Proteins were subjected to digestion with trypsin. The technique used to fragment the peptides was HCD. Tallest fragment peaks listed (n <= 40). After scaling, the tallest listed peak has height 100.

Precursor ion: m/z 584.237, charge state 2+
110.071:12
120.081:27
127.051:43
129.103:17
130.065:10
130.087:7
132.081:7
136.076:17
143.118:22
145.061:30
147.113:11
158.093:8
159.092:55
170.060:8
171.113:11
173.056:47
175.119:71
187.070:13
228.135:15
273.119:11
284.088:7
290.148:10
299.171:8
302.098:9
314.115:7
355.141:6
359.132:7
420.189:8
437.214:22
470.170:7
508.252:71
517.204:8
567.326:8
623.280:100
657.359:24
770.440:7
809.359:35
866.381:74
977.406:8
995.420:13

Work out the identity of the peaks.
175.119 -> y1+ | 290.148 -> y2+ | 437.214 -> y3+ | 508.252 -> y4+ | 623.280 -> y5+ | 809.359 -> y6+ | 866.381 -> y7+ | 995.420 -> y8+ | 173.056 -> b2+ | 302.098 -> b3+ | 158.093 -> y1-NH3+ | 273.119 -> y2-NH3+ | 420.189 -> y3-NH3+ | 977.406 -> y8-H2O+ | 284.088 -> b3-H2O+ | 145.061 -> a2+ | 187.070 -> int(EG) | 120.081 -> immonium F | 159.092 -> immonium W

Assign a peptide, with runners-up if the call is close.
1. GDEGWDAFDR - near certain

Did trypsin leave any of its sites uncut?
No site was missed.